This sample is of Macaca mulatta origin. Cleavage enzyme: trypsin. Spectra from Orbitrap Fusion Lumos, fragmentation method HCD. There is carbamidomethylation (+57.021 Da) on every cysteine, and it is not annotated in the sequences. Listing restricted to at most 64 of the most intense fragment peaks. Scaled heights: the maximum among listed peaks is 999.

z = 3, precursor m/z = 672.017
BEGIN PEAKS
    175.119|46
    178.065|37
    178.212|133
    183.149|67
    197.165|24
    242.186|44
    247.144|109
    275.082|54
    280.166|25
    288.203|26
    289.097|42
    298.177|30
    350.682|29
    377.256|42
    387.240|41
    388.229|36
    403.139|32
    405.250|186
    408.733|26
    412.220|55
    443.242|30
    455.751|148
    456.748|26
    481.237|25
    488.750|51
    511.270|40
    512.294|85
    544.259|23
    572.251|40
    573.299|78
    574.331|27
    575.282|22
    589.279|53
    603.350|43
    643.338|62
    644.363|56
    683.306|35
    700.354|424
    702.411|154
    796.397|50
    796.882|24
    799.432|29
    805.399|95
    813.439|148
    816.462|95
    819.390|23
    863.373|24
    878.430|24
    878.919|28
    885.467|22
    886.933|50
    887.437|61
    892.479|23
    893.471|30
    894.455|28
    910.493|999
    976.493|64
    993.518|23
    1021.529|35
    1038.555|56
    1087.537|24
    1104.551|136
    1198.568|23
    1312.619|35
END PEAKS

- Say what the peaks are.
  910.49: y8 | 700.35: y6 | 405.25: b3 | 455.75: y8(2+) | 813.44: y7 | 1104.55: b9 | 816.46: b7 | 805.40: y14(2+) | 512.29: y4 | 976.49: b8 | 643.34: y5 | 887.44: y15(2+) isotope | 1038.56: y9 | 412.22: int(PTVN) | 275.08: int(NC) | 488.75: b8(2+) | 796.40: y14-H2O(2+) | 886.93: y15(2+) | 175.12: y1 | 242.19: b2 | 603.35: b5 | 377.26: a3 | 289.10: int(CQ) | 387.24: b3-H2O | 572.25: int(PTVNC) | 511.27: y9-NH3(2+) | 1021.53: y9-NH3 | 1312.62: y11 | 403.14: int(NCQ) | 893.47: y8-NH3 | 298.18: int(PTV) | 350.68: y6(2+) | 799.43: b7-NH3 | 288.20: y2 | 408.73: b7(2+) | 280.17: int(PTV-H2O) | 796.88: y14-NH3(2+) | 892.48: y8-H2O

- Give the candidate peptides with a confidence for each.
  KIYPTVNCQPLGMSHLR
Estimated probability: 99%
Could also be: none close